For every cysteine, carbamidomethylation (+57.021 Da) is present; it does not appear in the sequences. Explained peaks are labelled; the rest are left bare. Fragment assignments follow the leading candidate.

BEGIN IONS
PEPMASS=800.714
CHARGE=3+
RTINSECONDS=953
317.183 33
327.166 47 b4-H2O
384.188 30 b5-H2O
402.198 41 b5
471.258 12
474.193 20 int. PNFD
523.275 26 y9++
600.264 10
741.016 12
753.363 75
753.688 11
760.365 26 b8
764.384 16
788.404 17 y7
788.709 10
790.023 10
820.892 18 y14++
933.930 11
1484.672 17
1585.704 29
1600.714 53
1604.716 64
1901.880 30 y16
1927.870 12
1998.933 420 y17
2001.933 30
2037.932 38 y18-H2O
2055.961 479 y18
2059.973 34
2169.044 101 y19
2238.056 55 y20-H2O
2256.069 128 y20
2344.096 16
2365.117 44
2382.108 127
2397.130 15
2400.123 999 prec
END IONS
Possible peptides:
1. GSSLGPNFDEDHVKEAEEALQK	0.90
Matched intensity: 79%
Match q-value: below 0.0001
Source protein: Phospho-2-dehydro-3-deoxyheptonate aldolase (Amuc_0744, B2UQ45)
Residues: 236-257
Observed mass: 2399.120 Da

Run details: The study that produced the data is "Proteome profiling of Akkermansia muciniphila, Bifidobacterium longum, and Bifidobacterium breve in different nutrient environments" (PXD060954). The sample was prepared from Akkermansia muciniphila ATCC BAA-835. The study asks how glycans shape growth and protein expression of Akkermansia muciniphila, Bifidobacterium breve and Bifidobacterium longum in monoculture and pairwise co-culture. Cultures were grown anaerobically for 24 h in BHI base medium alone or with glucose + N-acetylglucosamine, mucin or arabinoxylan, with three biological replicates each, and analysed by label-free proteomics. Sample conditions: strain: ATCC BAA-835; treatment: monoculture; medium: BHI base medium; material: cell pellet; time: 24 h. Digest: trypsin. Spectra from timsTOF Pro.